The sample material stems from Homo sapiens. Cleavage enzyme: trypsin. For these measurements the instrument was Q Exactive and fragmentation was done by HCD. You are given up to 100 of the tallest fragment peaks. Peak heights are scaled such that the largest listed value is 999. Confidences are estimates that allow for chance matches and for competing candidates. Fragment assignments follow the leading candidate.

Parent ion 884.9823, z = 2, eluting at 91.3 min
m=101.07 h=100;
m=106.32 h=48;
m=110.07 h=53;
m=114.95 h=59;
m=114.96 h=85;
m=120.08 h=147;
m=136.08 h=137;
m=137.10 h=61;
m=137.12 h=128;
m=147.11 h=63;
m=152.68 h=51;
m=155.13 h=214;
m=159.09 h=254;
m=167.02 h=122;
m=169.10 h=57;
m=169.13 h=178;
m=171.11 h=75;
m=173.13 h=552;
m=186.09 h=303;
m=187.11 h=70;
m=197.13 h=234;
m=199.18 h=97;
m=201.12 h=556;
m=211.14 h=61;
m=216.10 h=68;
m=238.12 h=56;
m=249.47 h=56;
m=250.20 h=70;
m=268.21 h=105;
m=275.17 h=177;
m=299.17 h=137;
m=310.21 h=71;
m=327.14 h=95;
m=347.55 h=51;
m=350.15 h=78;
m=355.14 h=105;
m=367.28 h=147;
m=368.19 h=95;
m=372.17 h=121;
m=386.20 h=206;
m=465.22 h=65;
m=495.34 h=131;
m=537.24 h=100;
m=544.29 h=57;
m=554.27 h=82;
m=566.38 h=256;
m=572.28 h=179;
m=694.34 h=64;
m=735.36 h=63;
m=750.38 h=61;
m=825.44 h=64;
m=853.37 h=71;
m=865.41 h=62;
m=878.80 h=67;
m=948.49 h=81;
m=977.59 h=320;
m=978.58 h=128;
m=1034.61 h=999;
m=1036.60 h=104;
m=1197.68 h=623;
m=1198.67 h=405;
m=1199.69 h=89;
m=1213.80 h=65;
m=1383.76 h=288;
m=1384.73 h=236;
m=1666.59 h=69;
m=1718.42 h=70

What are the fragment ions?
155.13 y(1) +K(+8) | 268.21 y(2) +L | 367.28 y(3) +V | 495.34 y(4) +Q | 566.38 y(5) +A | 977.59 y(9) | 1034.61 y(10) +G | 1197.68 y(11) +Y | 1383.76 y(12) +W | 201.12 b(2) +SI | 386.20 b(4) +GQ | 572.28 b(5) +W | 735.36 b(6) +Y | 137.12 y(1)-H2O | 368.19 b(4)-H2O | 554.27 b(5)-H2O | 173.13 a(2) | 544.29 a(5) | 171.11 internal-IG | 186.09 internal-GQ | 216.10 internal-NT | 299.17 internal-IGQ | 350.15 internal-WY | 372.17 internal-GQW | 101.07 imm(Q) | 136.08 imm(Y) | 159.09 imm(W)

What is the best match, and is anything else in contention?
SIGQWYGPNTVAQVLK(+8)
Reliability: confident
Alternative assignments: none in contention

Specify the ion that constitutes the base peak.
It is y(10) at m/z 1034.61: the last 10 residues (GPNTVAQVLK), charge 1+.

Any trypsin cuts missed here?
None present.